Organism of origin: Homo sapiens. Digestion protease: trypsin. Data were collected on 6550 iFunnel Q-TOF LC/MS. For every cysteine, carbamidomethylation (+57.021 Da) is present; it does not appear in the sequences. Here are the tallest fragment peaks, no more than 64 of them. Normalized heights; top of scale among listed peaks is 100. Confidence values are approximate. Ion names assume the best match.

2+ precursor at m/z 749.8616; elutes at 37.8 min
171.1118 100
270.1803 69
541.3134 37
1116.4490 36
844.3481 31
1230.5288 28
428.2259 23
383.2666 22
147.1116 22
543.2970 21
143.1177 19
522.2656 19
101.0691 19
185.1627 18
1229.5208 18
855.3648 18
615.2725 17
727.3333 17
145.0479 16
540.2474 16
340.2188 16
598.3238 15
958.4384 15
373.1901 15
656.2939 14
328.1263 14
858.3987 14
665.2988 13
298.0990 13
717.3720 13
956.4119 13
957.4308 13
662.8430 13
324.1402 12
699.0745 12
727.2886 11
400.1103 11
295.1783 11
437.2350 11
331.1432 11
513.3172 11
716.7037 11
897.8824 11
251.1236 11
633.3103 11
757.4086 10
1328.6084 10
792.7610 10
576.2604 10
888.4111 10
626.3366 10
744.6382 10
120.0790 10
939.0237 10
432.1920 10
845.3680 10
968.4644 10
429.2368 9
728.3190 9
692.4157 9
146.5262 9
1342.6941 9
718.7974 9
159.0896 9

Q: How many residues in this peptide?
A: Its length is 12 residues.

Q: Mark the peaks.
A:
m/z 147.1116: y1 +K
m/z 540.2474: y4 +DMF
m/z 855.3648: y6 +EW
m/z 956.4119: y7 +T
m/z 1116.4490: y8 +C
m/z 1229.5208: y9 +I
m/z 615.2725: y9^2
m/z 1328.6084: y10 +V
m/z 171.1118: b2 +AV
m/z 270.1803: b3 +V
m/z 383.2666: b4 +I
m/z 543.2970: b5 +C
m/z 656.2939: y10-NH3^2
m/z 626.3366: b6-H2O
m/z 143.1177: a2
m/z 373.1901: int. VIC
m/z 120.0790: imm F
m/z 159.0896: imm W

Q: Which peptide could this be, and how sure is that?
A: {"AVVICTEWDMFK": "90%"}

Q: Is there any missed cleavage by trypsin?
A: No missed cleavages.

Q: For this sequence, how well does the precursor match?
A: The theoretical value, m/z 749.8571, yields a relative error of +6.0 ppm.

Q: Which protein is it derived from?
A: UDP-glucose 6-dehydrogenase (UGDH, O60701), residues 410 to 421.

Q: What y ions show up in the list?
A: y1, y4, y6, y7, y8, y9 and y10.